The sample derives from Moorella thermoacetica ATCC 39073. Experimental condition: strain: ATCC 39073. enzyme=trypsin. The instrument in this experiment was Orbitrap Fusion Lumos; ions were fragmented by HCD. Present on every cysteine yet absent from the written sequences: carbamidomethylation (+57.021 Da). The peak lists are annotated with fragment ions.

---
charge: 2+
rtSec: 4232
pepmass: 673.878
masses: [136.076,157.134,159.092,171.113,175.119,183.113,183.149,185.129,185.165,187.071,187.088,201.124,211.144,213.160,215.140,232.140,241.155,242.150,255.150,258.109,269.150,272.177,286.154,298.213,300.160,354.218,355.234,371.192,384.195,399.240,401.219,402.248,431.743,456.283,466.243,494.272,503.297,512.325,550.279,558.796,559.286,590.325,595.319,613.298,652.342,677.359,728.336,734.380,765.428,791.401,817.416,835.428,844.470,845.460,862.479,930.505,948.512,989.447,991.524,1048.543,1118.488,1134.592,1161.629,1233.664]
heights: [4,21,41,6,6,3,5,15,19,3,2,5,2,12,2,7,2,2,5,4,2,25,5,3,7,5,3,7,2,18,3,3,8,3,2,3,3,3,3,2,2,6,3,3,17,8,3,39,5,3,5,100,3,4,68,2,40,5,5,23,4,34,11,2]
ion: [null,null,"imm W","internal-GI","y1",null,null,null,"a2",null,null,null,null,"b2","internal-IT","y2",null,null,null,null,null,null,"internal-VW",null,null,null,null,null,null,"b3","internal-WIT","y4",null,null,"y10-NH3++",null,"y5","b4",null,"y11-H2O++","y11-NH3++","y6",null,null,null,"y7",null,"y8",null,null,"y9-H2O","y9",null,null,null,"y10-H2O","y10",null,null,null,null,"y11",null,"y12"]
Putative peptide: IVWITGSSTGIGR
Reliability: very high
Close rivals: none close
PTMs: none; Chemical formula: C60H99N17O18; Theoretical neutral mass: 1345.7354 Da; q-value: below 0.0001; Source protein: Short-chain dehydrogenase/reductase SDR (Moth_0426, Q2RLD2); Position in protein: 8-20; Organism: Moorella thermoacetica
Another precursor seems to contribute: AILGEPIGTYVGR [z=2] - 185.129 [b2] | 298.213 [b3] | 355.234 [b4] | 494.272 [y4] | 595.319 [y5] | 652.342 [y6] | 765.428 [y7] | 862.479 [y8] | 991.524 [y9] | 1048.543 [y10] | 1161.629 [y11]